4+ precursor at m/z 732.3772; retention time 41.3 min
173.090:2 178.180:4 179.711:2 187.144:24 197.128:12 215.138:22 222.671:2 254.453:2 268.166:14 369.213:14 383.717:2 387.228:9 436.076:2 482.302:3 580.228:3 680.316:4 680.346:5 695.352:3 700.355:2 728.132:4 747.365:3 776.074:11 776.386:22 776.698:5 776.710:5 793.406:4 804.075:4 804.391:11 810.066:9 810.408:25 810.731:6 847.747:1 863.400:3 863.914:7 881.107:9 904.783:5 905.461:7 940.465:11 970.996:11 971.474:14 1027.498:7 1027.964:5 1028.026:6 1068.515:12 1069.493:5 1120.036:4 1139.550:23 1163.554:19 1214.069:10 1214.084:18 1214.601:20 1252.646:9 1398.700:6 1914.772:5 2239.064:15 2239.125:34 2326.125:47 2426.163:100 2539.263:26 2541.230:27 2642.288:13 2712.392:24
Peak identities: 173.090 [internal-TA], 187.144 [a2+], 197.128 [b2-H2O+], 215.138 [b2+], 268.166 [b3-H2O+], 369.213 [b4-H2O+], 387.228 [b4+], 482.302 [b5-H2O+], 695.352 [y12++], 728.132 [precursor-NH3++++], 881.107 [y24+++], 904.783 [y25+++], 940.465 [y8+], 1027.498 [y18++], 1068.515 [y9+], 1120.036 [y20++], 1139.550 [y10+], 1163.554 [y21++], 1214.084 [y22++], 1252.646 [y11+], 1398.700 [y26-NH3++], 2239.125 [y20+], 2326.125 [y21+], 2712.392 [y25+]
Leading candidate: LTATITSGQINTHAQHIAQFC[+57.0215]SQSLAK [90%]
Chemical formula: C125H204N38O41S
Error: +1.0 ppm
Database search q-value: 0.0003
Source protein: Eukaryotic translation initiation factor 3 subunit H (eIF3h, Q9U9Q4)
Protein positions: 295-321
Species: Drosophila melanogaster

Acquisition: Sample source (organism): Drosophila melanogaster. Conditions of this sample: strain: S2 cells; material: nuclear extract; extract: immunoprecipitation eluate. Proteins were subjected to digestion with trypsin. Measured on Orbitrap Fusion Lumos.